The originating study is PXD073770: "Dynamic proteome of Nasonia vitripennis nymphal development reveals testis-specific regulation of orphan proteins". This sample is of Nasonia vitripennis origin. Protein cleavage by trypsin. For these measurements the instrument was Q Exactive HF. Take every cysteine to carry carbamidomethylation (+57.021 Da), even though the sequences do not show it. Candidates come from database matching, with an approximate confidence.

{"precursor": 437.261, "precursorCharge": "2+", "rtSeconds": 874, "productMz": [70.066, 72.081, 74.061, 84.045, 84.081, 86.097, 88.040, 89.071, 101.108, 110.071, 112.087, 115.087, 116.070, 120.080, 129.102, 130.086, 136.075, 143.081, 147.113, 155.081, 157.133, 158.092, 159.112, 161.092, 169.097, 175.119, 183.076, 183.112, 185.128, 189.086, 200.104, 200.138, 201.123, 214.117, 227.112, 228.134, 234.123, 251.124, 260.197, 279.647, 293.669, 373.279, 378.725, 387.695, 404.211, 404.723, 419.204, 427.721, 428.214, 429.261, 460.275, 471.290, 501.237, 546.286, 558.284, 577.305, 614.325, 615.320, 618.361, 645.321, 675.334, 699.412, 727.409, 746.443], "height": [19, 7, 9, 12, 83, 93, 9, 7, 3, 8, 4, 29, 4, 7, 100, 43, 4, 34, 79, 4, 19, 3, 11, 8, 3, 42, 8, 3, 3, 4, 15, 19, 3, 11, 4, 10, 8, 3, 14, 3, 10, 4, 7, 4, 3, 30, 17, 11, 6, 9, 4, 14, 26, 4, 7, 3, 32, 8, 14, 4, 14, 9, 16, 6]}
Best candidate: SRQELLK
Confidence: high
Also possible: none
Calculated monoisotopic mass: 872.5080 Da; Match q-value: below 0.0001; From protein: Alkylglycerone-phosphate synthase (A0A7M7LL74); Protein positions: 24-30; Protein's organism: Nasonia vitripennis; Observed mass: 872.507 Da
Annotation:
y1: 147.11
y2: 260.20
y3: 373.28
b4: 501.24
b4++: 251.12
b5: 614.33
b6: 727.41
y1-H2O: 129.10
y1-NH3: 130.09
b2-NH3: 227.11
a6: 699.41
E-H2O immonium: 84.05
K-NH3 immonium: 84.08
L/I immonium: 86.10
K immonium: 101.11
R-NH3 immonium: 112.09